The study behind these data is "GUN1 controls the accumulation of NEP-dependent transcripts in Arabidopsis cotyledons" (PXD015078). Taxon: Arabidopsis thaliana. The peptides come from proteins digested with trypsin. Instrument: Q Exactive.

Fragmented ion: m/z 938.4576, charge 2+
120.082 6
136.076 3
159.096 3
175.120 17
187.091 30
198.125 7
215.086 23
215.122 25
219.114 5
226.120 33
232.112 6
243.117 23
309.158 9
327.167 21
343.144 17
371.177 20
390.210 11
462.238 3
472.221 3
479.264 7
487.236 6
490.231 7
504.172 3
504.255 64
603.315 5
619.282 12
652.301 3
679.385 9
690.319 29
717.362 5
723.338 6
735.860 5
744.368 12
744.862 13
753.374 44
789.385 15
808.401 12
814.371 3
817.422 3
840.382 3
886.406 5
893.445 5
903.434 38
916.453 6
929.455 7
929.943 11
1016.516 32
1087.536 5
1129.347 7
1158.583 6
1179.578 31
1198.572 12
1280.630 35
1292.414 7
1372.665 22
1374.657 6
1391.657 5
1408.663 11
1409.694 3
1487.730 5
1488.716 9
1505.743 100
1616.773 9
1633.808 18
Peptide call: unknown